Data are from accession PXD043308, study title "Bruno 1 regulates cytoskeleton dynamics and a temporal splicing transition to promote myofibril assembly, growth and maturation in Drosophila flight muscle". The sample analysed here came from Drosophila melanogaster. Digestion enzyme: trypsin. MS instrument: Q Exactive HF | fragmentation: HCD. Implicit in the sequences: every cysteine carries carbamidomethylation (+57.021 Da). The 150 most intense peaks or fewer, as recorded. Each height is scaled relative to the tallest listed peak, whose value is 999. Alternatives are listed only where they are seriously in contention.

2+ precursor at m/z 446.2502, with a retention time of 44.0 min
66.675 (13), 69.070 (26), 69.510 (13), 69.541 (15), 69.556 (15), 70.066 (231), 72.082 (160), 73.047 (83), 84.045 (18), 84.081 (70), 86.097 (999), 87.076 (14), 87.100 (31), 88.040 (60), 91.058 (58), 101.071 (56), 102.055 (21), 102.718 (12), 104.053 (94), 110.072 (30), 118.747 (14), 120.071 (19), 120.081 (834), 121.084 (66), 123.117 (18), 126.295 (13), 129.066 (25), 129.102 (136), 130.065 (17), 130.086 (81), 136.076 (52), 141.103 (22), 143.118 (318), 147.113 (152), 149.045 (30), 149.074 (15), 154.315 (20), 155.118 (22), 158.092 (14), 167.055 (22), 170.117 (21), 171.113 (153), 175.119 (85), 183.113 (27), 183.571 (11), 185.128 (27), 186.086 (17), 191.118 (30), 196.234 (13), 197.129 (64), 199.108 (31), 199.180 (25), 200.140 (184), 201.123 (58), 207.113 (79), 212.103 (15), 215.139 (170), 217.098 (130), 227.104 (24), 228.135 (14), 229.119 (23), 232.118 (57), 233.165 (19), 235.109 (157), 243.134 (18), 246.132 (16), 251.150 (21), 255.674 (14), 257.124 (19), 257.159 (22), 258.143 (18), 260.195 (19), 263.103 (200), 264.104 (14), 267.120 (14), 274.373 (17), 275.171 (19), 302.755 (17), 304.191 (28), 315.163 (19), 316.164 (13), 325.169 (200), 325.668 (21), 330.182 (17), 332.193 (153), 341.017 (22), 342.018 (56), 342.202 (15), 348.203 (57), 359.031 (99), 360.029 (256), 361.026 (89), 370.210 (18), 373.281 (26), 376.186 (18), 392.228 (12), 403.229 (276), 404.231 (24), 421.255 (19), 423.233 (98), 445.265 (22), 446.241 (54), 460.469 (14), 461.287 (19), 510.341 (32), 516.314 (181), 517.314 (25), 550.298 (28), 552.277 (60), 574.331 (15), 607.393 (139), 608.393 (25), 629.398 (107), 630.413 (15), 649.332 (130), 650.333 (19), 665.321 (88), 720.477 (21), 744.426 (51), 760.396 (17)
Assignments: 147.113 -> y1 +K; 275.171 -> y2 +Q; 332.193 -> y3 +G; 403.229 -> y4 +A; 516.314 -> y5 +I; 629.398 -> y6 +I; 744.426 -> y7 +D; 263.103 -> b2 +FD; 376.186 -> b3 +I; 129.102 -> y1-H2O; 130.086 -> y1-NH3; 257.159 -> y2-H2O; 258.143 -> y2-NH3; 315.163 -> y3-NH3; 235.109 -> a2; 129.066 -> internal-AG; 158.092 -> internal-GQ-CO; 185.128 -> internal-IA; 186.086 -> internal-GQ; 201.123 -> internal-DI-CO; 229.119 -> internal-DI; 257.124 -> internal-AGQ; 342.202 -> internal-DII; 370.210 -> internal-IAGQ; 84.045 -> immonium Q-NH3; 84.081 -> immonium K-NH3; 86.097 -> immonium L/I; 88.040 -> immonium D; 101.071 -> immonium Q; 120.081 -> immonium F; 87.100 -> immonium L/I 13C; 121.084 -> immonium F 13C; 264.104 -> b2 13C; 404.231 -> y4 13C; 517.314 -> y5 13C
Interpretation: FDIIAGQK
Estimated probability: 0.99
Modified residues: none; Chemical formula: C41H66N10O12; Theoretical neutral mass: 890.4862 Da; Error: -0.4 ppm; Share of listed intensity explained: 48%; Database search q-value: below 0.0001; Measured neutral mass: 890.486 Da; Residues whose order the peaks leave open: none